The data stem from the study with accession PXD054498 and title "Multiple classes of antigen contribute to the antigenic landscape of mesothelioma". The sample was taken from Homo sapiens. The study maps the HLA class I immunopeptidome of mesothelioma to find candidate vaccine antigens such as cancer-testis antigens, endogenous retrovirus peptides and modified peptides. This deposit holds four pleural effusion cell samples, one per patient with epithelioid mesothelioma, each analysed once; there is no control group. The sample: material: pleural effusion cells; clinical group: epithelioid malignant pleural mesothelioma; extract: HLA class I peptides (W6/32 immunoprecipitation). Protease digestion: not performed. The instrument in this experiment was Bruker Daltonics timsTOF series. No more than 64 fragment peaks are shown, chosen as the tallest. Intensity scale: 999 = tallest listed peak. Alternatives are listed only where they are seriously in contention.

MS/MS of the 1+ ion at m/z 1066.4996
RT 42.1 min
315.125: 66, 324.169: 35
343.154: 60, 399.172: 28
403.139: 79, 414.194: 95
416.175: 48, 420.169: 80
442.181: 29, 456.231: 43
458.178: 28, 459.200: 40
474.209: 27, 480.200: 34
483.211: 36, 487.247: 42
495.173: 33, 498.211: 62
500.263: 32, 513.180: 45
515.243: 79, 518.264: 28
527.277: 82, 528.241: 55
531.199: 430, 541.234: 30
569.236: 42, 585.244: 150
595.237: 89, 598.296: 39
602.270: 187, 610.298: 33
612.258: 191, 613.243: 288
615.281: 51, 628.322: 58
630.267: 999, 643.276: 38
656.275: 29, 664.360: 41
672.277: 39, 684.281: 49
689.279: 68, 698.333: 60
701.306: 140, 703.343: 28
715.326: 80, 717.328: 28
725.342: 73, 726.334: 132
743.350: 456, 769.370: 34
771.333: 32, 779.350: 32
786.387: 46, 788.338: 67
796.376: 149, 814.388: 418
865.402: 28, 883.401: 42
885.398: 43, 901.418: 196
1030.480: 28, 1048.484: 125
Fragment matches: int. ADQ at 315.125, int. DQV at 343.154, b4 at 403.139, int. ADQV at 414.194, int. TADQ at 416.175, b5 at 531.199, a6 at 602.270, b6-H2O at 612.258, b6-NH3 at 613.243, b6 at 630.267, y6 at 664.360, b7-H2O at 725.342, b7 at 743.350, a8 at 786.387, b8-H2O at 796.376, b8 at 814.388, b9-H2O at 883.401, b9 at 901.418, parent-H2O at 1048.484
Best match: DTADQVIASF
Confidence: 0.99
Close rivals: none in contention
PTMs: none | Calculated monoisotopic mass: 1065.4979 Da | Explained intensity: 64% | From protein: Alpha-actinin-4 (ACTN4, O43707) | Protein positions: 843-852 | Measured neutral mass: 1065.492 Da | Order taken from the database: D1-D4